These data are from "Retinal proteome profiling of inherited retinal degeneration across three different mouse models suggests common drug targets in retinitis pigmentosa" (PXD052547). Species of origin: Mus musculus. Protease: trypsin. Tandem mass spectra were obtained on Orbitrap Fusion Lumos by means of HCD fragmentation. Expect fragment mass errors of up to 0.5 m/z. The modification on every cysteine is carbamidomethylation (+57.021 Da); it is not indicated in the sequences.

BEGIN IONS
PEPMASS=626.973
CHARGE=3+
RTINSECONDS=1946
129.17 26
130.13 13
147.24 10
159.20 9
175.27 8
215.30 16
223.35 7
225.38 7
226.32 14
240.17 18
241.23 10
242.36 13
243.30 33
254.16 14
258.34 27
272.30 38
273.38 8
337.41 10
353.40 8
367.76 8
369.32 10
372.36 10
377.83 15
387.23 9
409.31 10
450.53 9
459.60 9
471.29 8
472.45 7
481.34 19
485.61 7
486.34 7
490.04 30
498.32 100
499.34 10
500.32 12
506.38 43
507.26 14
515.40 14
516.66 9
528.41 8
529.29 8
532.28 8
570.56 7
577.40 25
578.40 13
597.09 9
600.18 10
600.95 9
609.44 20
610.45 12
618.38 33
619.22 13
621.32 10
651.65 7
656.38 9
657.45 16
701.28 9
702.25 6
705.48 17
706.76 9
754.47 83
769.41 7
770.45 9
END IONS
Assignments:
159.20 W immonium
175.27 y1
258.34 b2 or b4^2
272.30 y2
353.40 y6^2
369.32 b3-NH3
409.31 y3
481.34 y9^2
498.32 b4-NH3 or y13^3
506.38 y4
507.26 y4+i
515.40 b4
577.40 y5
651.65 b11^2
705.48 y6
Hits: {"TRQEWESAGQQAPHPR with an M+1 precursor": "good"}
PTMs: none | Calculated mass: 1876.8929 Da | Precursor neutral mass: 1877.897 Da (M+1 peak)